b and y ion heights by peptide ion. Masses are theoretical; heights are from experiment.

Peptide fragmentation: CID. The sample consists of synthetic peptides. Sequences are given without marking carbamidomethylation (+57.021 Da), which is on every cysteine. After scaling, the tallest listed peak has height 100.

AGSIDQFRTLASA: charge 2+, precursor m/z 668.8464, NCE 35
248.124 9 y3
329.182 2 b4
361.208 3 y4
438.222 1 b8 2+
444.209 9 b5
462.256 10 y5
488.746 3 b9 2+
504.759 4 y9 2+
545.288 18 b10 2+
561.301 5 y10 2+
572.267 65 b6
580.807 100 b11 2+
604.817 9 y11 2+
618.357 23 y6
624.323 58 b12 2+
633.328 9 y12 2+
719.336 5 b7
765.425 18 y7
875.437 18 b8
893.484 14 y8
976.485 14 b9
1008.511 22 y9
1089.569 50 b10
1121.595 2 y10
1160.606 39 b11

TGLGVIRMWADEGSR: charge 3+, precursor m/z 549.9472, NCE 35
159.076 2 b2
272.160 9 b3
319.172 5 y3
329.182 4 b4
349.221 2 b7 2+
410.683 6 y7 2+
414.742 2 b8 2+
428.250 19 b5
448.215 8 y4
476.203 2 y8 2+
507.781 8 b9 2+
541.334 8 b6
543.300 5 b10 2+
563.242 13 y5
600.813 4 b11 2+
610.796 62 y10 2+
634.279 15 y6
660.330 28 y11 2+
665.335 6 b12 2+
688.841 100 y12 2+
693.845 2 b13 2+
697.436 2 b7
745.383 40 y13 2+
773.893 7 y14 2+
820.358 3 y7
828.476 2 b8
951.399 2 y8

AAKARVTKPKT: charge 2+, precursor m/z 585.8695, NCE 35
345.213 9 y3
462.293 4 b9 2+
473.308 2 y4
498.315 2 b5
514.832 2 y9 2+
526.340 100 b10 2+
550.351 4 y10 2+
574.356 3 y5
597.383 1 b6
698.431 2 b7
826.526 41 b8
923.578 1 b9

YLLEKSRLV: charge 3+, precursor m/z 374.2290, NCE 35
277.155 11 b2
301.703 3 y5 2+
324.192 1 b5 2+
366.224 3 y6 2+
367.708 10 b6 2+
422.766 100 y7 2+
474.303 3 y4
479.308 20 y8 2+

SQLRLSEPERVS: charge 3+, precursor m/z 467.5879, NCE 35
181.113 4 y3 2+
216.098 16 b2
243.145 1 b4 2+
294.161 100 y5 2+
299.687 4 b5 2+
329.182 5 b3
343.203 9 b6 2+
358.682 4 y6 2+
361.219 4 y3
402.198 3 y7 2+
407.725 46 b7 2+
456.251 46 b8 2+
458.740 16 y8 2+
485.283 3 b4
490.262 8 y4
520.772 1 b9 2+
536.791 12 y9 2+
587.315 94 y5
593.333 84 y10 2+
598.367 6 b5
648.357 19 b11 2+
657.362 2 y11 2+
685.399 6 b6
716.357 7 y6
803.389 2 y7
814.442 34 b7

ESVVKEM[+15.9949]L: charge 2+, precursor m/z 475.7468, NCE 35
217.082 2 b2
279.137 10 y2
316.150 3 b3
367.709 8 y6 2+
408.180 12 y3
410.199 5 b7 2+
415.219 3 b4
536.275 100 y4
635.343 27 y5
734.412 6 y6
819.392 2 b7

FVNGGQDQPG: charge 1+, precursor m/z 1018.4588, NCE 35
361.187 1 b3
544.236 2 y5
601.258 2 y6
603.289 5 b6
658.279 4 y7
718.315 29 b7
772.322 15 y8
846.374 100 b8
871.390 2 y9
943.427 4 b9

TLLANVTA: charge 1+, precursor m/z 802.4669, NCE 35
328.223 2 b3
399.260 2 b4
404.214 4 y4
475.251 5 y5
513.303 9 b5
588.335 12 y6
612.372 100 b6
713.419 37 b7

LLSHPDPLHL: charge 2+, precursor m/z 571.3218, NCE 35
227.175 2 b2
269.161 17 y2
382.245 2 y3
414.722 11 y7 2+
437.245 2 b8 2+
451.266 22 b4
458.238 43 y8 2+
479.298 51 y4
505.775 100 b9 2+
514.780 43 y9 2+
548.319 13 b5
594.325 2 y5
663.346 59 b6
691.377 50 y6
828.436 3 y7
873.483 27 b8
915.468 7 y8
1010.542 2 b9

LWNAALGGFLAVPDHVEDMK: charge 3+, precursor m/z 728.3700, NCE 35
261.615 2 y4 2+
278.153 4 y2
300.171 8 b2
393.180 2 y3
414.214 3 b3
437.192 1 y7 2+
485.251 8 b4
522.223 2 y4
535.253 6 y9 2+
556.288 6 b5
570.771 3 y10 2+
621.291 3 y5
627.313 7 y11 2+
669.372 12 b6
700.848 17 y12 2+
758.350 37 y6
781.909 3 b15 2+
783.415 4 b8
814.411 16 y15 2+
831.444 2 b16 2+
849.930 33 y16 2+
873.377 3 y7
885.448 16 y17 2+
895.965 9 b17 2+
930.483 4 b9
942.470 100 y18 2+
953.478 10 b18 2+
970.430 26 y8
1035.509 5 y19 2+
1043.567 5 b10
1069.498 3 y9
1114.604 5 b11
1140.535 2 y10
1213.673 3 b12
1310.726 2 b13

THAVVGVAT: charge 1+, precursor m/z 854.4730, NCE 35
310.151 6 b3
409.219 12 b4
446.261 1 y5
508.288 22 b5
545.329 3 y6
565.309 16 b6
616.366 3 y7
664.378 100 b7
735.415 90 b8

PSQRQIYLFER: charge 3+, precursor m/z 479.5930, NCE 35
175.119 10 y1
185.092 7 b2
226.119 2 y3 2+
235.130 6 b4 2+
282.661 4 y4 2+
299.159 24 b5 2+
304.162 9 y2
313.151 2 b3
355.701 39 b6 2+
364.192 5 y5 2+
420.734 2 y6 2+
437.233 57 b7 2+
451.230 80 y3
469.252 6 b4
484.764 4 y7 2+
493.775 15 b8 2+
562.814 19 y8 2+
564.314 90 y4
567.309 5 b9 2+
597.310 19 b5
626.844 65 y9 2+
631.830 14 b10 2+
670.359 100 y10 2+
710.394 24 b6
727.377 69 y5
840.461 5 y6
873.458 9 b7
986.542 2 b8

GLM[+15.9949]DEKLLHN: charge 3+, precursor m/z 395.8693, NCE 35
171.113 6 b2
248.648 2 y4 2+
318.148 2 b3
345.660 1 b6 2+
377.216 27 y6 2+
383.204 3 y3
433.175 7 b4
434.730 8 y7 2+
496.288 2 y4
508.247 100 y8 2+
527.273 1 b9 2+
562.218 2 b5
564.790 1 y9 2+